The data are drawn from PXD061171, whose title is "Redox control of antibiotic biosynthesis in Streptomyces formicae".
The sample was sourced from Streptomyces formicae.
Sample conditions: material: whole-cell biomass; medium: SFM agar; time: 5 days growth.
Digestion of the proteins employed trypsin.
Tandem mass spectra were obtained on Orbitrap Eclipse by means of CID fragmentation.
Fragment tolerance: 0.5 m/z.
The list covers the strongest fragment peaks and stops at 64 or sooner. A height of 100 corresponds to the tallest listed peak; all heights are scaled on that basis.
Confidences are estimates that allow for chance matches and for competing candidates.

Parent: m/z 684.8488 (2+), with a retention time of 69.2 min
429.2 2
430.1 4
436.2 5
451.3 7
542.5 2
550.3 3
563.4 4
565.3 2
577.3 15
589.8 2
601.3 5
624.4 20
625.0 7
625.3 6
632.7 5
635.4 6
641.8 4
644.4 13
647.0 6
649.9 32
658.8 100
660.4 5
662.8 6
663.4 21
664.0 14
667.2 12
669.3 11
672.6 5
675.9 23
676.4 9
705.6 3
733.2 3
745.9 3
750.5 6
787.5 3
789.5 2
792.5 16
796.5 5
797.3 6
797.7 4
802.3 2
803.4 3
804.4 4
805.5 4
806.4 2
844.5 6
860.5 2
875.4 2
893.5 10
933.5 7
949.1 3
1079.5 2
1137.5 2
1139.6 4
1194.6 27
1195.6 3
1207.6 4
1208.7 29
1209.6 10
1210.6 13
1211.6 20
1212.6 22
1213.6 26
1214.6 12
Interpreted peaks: y4 (577.3), y7 (933.5), b2 (550.3), b3 (663.4), b4 (792.5), b5 (893.5), b7 (1194.6), b5-H2O (875.4), a3 (635.4), prec-H2O++ (675.9), b7 iso1 (1195.6)
Best match: (tmtpro)-MNIETWDR
How sure: almost certain, 99%
Other contenders: none
Theoretical neutral mass: 1367.6828 Da | Precursor error: +0.2 ppm | Matched intensity: 21% | Cleavages seen: 6 of 7 | Protein match: Deferrochelatase (KY5_2274, A0A291Q6R2) | Species: Streptomyces formicae | Residues the ladder does not order: W6-D7